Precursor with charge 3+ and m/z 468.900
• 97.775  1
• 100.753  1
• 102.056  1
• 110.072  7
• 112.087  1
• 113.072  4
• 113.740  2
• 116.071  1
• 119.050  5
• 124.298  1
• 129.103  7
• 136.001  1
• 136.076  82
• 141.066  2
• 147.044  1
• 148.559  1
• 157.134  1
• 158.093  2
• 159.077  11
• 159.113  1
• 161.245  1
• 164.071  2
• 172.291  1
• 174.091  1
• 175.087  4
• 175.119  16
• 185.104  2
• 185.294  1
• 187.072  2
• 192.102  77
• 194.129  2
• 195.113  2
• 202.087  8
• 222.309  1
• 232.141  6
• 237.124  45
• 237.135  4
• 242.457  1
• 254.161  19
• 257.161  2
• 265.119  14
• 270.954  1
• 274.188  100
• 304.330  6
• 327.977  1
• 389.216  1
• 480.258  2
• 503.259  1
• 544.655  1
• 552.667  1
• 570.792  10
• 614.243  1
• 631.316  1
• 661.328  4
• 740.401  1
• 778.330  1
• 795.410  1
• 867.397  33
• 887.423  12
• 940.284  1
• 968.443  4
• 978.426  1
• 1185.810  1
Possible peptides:
- YTPRPEGTNDVR [firm, 99%]
Share of listed intensity explained: 62% | Cleavages seen: 7 of 11 | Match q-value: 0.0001 | Observed mass: 1403.678 Da | Residues whose order the peaks leave open: Y1-T2, P3-R4, P5-E6, G7-T8
Assigned peaks:
m/z 102.056: immonium E
m/z 112.087: immonium R-NH3
m/z 136.076: immonium Y
m/z 141.066: internal-GT-H2O
m/z 158.093: y1-NH3+
m/z 159.077: internal-GT
m/z 175.119: y1+
m/z 187.072: internal-EG
m/z 195.113: y3++
m/z 237.124: a2+
m/z 254.161: internal-PR
m/z 257.161: y2-NH3+
m/z 265.119: b2+
m/z 274.188: y2+
m/z 389.216: y3+
m/z 480.258: internal-PRPE
m/z 503.259: y4+
m/z 570.792: y10++
m/z 614.243: internal-PEGTND
m/z 661.328: y6+
m/z 887.423: y8+

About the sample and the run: Protease: trypsin. Run on Q Exactive.